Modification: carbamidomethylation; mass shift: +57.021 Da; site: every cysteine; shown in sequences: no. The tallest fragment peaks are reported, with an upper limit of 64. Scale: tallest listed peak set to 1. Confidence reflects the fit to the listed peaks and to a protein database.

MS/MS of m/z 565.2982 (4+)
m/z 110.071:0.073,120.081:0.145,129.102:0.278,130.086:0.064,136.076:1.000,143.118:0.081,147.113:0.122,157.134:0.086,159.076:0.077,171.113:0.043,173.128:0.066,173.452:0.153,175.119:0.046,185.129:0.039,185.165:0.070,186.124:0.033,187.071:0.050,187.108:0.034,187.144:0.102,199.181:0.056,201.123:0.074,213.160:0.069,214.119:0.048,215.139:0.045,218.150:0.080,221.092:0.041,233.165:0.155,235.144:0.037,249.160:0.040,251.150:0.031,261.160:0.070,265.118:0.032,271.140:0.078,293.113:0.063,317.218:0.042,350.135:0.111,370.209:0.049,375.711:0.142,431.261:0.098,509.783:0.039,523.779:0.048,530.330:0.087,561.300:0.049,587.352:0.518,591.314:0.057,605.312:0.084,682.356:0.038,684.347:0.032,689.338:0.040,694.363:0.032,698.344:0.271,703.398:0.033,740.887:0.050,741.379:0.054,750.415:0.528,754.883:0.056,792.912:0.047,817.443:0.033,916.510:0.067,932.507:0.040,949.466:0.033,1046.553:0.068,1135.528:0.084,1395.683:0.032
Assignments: 120.081 -> imm F; 129.102 -> y1-H2O; 130.086 -> y1-NH3; 136.076 -> imm Y; 143.118 -> int. GI-CO; 147.113 -> y1; 159.076 -> int. EG-CO; 171.113 -> int. GI; 186.124 -> b3-H2O 2+; 187.071 -> int. EG; 201.123 -> y2-NH3; 214.119 -> int. VN; 218.150 -> y2; 221.092 -> int. YG; 233.165 -> a2; 261.160 -> b2; 265.118 -> int. YE-CO; 271.140 -> int. GVN; 293.113 -> int. YE; 317.218 -> y3; 350.135 -> int. YEG; 370.209 -> int. GVNV; 375.711 -> y7 2+; 431.261 -> y4; 523.779 -> b9 2+; 530.330 -> y5; 587.352 -> y6; 605.312 -> b10 2+; 689.338 -> b12-H2O 2+; 698.344 -> b12 2+; 750.415 -> y7; 754.883 -> b13 2+; 1046.553 -> b9; 1395.683 -> b12
Interpretation: IFKKEEN(+0.98)GVYEGIYGVNVAK
Conf.: 90%
Chemical formula: C104H160N24O32
Monoisotopic mass: 2257.1630 Da
Backbone bonds with an ion: 11 of 19
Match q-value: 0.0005
Taxon: Sulfurospirillum multivorans
Order taken from the database: I1-F2, K3-V9, E11-G12

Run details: Organisms in this study: Sulfurospirillum multivorans and Sulfurospirillum cavolei NBRC 109482. The sample: material: cells; extract: crude extract, short SDS gel cleanup. Digestion was done with trypsin. The instrument was Orbitrap Fusion, and the fragmentation method was HCD.